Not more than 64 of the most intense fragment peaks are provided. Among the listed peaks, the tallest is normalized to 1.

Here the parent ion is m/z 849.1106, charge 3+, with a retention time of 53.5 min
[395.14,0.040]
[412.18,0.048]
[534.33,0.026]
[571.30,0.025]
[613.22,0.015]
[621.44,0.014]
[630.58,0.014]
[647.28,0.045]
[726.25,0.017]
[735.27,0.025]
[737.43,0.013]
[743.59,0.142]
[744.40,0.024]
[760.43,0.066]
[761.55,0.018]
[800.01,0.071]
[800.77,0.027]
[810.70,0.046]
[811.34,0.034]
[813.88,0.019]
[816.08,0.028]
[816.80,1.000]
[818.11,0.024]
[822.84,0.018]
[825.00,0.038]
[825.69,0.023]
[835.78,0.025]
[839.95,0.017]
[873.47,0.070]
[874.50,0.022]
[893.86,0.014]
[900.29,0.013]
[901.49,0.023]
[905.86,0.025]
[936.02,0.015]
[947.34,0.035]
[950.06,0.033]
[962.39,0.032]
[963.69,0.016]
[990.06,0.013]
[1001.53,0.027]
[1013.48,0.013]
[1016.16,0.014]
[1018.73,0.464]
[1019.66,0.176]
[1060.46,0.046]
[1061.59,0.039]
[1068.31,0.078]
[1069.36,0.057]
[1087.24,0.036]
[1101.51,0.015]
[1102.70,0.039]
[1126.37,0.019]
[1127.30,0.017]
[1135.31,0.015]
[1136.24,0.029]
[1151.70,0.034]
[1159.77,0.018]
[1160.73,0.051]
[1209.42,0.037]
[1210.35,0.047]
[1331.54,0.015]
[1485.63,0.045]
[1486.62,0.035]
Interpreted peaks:
534.33: y4
647.28: y5 +I
760.43: y6 +I
873.47: y7 +L
1001.53: y8 +K
1485.63: y12
743.59: y12++
800.01: y13++ +L
905.86: y15++ +VL
1018.73: y17++ +PQ
1151.70: y19++ +S(+79.97)V
735.27: b6
947.34: b8 +VL
1060.46: b9 +L
950.06: b16++
1102.70: y19-H3PO4++
412.18: b4-H3PO4
901.49: b16-H3PO4++
816.80: parent-H3PO4+++
761.55: y6 isotope
874.50: y7 isotope
1486.62: y12 isotope
Putative peptide: KDS(+79.97)VPQVLLPEEEKLIIEETR [confident, 99%]
Formula: C109H186N27O40P
Theoretical neutral mass: 2544.3088 Da
Precursor mass error: +0.5 ppm
Share of listed intensity explained: 65%
Bond coverage: 10 of 20
From protein: Rho guanine nucleotide exchange factor 6 (Arhgef6, Q8K4I3)
Residues: 677-697
Organism: Mus musculus
Precursor neutral mass: 2544.310 Da
Order not shown by the fragments: K1-D2, S3-V4, P5-Q6, V7-L8, P10-E13, E18-R21

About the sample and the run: The sample under study is from Mus musculus. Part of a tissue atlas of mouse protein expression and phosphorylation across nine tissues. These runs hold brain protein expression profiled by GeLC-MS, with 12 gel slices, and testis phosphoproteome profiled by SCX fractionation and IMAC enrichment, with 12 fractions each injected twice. The sample: run type: fraction series; material: testis; extract: phosphopeptides, SCX-IMAC enrichment; fraction: 10. Digestion was done with trypsin. Instrument used: LTQ Orbitrap. Fragmentation used: CID. Fragment masses are of low resolution, good to about 0.5 m/z.